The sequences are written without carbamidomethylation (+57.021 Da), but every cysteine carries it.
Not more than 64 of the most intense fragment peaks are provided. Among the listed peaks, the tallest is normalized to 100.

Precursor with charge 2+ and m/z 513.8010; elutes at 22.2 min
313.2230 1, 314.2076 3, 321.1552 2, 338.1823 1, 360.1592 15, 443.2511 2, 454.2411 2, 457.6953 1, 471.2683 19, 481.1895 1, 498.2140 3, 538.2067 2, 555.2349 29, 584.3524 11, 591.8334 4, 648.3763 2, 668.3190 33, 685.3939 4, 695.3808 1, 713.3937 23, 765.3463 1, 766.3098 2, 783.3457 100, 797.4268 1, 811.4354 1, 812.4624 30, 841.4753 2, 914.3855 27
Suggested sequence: TLVELPQAR
Match confidence: 99%
Other possibilities: -
Modifications: none
Calculated monoisotopic mass: 1025.5869 Da
Precursor error: +0.5 ppm
Bond coverage: 4 of 8
Protein match: Non-ribosomal peptide synthetase/polyketide synthase (MXAN_3779, Q1D5W2)
Residues: 8529-8537
Protein's organism: Myxococcus xanthus
Measured neutral mass: 1025.587 Da
Order not fixed by the main ion series: T1-L2, P6-R9
Annotation: 812.4624 [y7], 713.3937 [y6], 471.2683 [y4], 584.3524 [y5], 314.2076 [b3], 454.2411 [y4-NH3], 443.2511 [b4], 695.3808 [y6-H2O]
Probable second peptide in the scan: LMDLGCYR (2+, m/z 514.24): 338.1823 [y2], 360.1592 [b3], 498.2140 [y3], 555.2349 [y4], 668.3190 [y5], 783.3457 [y6], 914.3855 [y7]

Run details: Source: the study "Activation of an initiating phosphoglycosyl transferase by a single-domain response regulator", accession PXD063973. The biological source of the sample is Myxococcus xanthus DK 1622. The digesting enzyme was trypsin. These are HCD spectra acquired on Orbitrap Exploris 480.